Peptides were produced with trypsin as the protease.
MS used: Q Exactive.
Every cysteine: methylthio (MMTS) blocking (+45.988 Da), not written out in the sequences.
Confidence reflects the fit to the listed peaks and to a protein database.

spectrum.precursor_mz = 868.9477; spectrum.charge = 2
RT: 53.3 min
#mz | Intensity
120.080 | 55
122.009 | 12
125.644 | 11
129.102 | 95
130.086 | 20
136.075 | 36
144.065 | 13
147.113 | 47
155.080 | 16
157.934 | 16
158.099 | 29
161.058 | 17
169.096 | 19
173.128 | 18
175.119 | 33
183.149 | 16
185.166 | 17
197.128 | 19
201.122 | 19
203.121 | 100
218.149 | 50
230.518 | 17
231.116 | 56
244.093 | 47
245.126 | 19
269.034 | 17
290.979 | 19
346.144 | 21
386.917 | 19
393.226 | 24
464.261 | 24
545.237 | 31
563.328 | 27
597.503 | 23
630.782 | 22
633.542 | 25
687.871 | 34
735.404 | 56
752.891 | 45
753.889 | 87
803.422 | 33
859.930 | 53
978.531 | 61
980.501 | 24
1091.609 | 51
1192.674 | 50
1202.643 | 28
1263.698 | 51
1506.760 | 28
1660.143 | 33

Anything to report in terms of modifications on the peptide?
Negative.

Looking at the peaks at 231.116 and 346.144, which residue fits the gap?
Observed 115.028, residue mass 115.027, matched to aspartate (D).

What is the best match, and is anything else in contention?
MVDQATLDKLEAGFAK
Confidence: very strong, 99%

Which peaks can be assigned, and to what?
120.080: immonium F, 129.102: y1-H2O, 130.086: y1-NH3, 147.113: y1, 201.122: y2-NH3, 203.121: a2, 218.149: y2, 231.116: b2, 244.093: internal-DQ, 346.144: b3, 545.237: b5, 687.871: y13-NH3++, 735.404: y7, 753.889: y14++, 803.422: y15++, 859.930: p-H2O++, 978.531: y9, 1091.609: y10, 1192.674: y11, 1263.698: y12, 1506.760: y14